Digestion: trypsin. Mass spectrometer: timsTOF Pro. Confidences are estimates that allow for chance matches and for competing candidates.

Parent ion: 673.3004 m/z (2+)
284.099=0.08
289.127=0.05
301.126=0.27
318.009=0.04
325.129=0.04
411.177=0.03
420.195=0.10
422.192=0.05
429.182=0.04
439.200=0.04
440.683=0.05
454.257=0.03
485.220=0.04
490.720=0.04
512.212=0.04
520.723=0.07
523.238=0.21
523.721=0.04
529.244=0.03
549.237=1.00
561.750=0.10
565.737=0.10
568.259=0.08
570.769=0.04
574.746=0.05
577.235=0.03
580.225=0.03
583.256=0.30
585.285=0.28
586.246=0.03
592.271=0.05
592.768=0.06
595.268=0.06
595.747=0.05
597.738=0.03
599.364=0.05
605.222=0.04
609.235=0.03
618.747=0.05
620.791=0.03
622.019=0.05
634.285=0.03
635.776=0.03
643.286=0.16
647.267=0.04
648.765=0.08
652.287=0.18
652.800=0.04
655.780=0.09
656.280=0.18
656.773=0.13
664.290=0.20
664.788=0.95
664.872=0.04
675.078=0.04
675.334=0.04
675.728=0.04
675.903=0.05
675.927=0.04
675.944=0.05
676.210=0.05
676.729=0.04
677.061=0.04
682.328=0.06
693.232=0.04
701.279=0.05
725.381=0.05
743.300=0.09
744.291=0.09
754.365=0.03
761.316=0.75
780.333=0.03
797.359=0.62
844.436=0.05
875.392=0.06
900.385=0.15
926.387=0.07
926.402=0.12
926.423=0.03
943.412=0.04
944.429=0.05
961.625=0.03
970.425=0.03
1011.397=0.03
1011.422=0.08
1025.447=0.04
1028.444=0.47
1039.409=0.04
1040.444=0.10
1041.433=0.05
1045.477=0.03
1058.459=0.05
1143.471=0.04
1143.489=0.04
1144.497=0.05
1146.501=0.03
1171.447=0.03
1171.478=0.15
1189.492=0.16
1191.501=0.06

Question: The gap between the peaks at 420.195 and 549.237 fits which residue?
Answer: The spacing of 129.042 matches glutamate (E), whose residue mass is 129.043.

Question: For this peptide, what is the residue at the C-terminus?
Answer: Residue: arginine (R).

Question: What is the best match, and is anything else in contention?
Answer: YHQRPDENMR
Match probability: 0.99
Competing matches: none

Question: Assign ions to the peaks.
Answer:
  289.127 y2-17
  301.126 b2
  411.177 b3-18
  420.195 y3
  429.182 b3
  512.212 b8-17^2+
  520.723 b8^2+
  523.238 y8^2+
  549.237 y4
  568.259 b4-17
  577.235 b9-18^2+
  583.256 y9-17^2+
  585.285 b4
  586.246 b9^2+
  664.290 precursor-18^2+
  664.788 precursor-17^2+
  682.328 b5
  743.300 y6-18
  744.291 y6-17
  761.316 y6
  780.333 b6-17
  797.359 b6
  900.385 y7-17
  926.402 b7
  1028.444 y8-17
  1040.444 b8
  1045.477 y8
  1143.489 a9
  1144.497 a9 M+1
  1171.478 b9

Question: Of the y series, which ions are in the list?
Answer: y3, y4, y6 and y8.

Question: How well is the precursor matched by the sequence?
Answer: The theoretical m/z is 673.3069, which gives an error of -9.7 ppm.

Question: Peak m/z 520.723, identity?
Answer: m/z 520.723: b8^2+, the first 8 residues (YHQRPDEN), charge 2+.

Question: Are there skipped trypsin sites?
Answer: There are none.